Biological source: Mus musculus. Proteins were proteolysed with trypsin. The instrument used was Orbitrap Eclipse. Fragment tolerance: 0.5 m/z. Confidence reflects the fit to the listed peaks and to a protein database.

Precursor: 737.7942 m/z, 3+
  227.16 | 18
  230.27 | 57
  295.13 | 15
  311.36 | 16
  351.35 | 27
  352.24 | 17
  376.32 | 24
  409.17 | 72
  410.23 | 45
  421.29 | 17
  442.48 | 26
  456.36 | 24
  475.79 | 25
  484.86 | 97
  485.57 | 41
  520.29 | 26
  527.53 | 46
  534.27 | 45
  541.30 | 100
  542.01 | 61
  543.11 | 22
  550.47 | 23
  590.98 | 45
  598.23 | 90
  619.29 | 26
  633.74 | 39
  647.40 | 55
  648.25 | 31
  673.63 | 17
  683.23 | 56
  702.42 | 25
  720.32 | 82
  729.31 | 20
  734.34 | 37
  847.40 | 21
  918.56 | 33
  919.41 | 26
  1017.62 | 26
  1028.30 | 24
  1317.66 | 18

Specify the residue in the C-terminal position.
K (lysine).

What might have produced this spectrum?
(+229.16)-K(+229.16)NPLGLIVALDENK(+229.16)
Match probability: 0.99

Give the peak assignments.
m/z 376.32: y1
m/z 619.29: y3
m/z 734.34: y4
m/z 847.40: y5
m/z 1017.62: y7
m/z 351.35: b2^2
m/z 456.36: b4^2
m/z 484.86: b5^2
m/z 541.30: b6^2
m/z 598.23: b7^2
m/z 647.40: b8^2
m/z 683.23: b9^2
m/z 918.56: y6 or b13^2

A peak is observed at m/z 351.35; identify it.
The signal at m/z 351.35 is annotated b2^2: the first 2 residues (KN), charge 2+.